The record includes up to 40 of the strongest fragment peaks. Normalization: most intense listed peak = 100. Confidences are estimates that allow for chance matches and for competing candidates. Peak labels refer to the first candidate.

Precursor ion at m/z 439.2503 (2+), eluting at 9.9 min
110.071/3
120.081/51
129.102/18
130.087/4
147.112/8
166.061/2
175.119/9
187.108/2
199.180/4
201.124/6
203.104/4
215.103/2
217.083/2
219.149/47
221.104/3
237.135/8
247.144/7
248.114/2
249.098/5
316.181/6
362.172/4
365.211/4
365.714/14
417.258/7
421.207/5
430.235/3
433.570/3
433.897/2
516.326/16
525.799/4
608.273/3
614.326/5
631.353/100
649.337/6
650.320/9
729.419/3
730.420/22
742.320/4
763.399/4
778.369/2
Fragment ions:
175.119	y1 +R
417.258	y3 +NK
516.326	y4 +V
631.353	y5 +D
316.181	y5 2+
730.420	y6 +V
365.714	y6 2+
247.144	b2 +FV
362.172	b3 +D
614.326	y5-NH3
219.149	a2
187.108	internal-VD-CO
215.103	internal-VD
120.081	imm. F
Best candidate: FVDVNKR 98%
Formula: C39H64N12O11 | Precursor error: +4.9 ppm | Matched intensity: 71% | Cleavages seen: 5 of 6 | Protein match: Citrate synthase (Celly_2176, F0RF22) | Protein's organism: Cellulophaga lytica | Precursor neutral mass: 876.486 Da

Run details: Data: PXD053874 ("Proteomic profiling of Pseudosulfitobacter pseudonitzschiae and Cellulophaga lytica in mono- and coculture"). Organisms in this study: Cellulophaga lytica and Pseudosulfitobacter pseudonitzschiae. Protease for the digest: trypsin. Fragmentation: HCD; instrument: Orbitrap Exploris 480.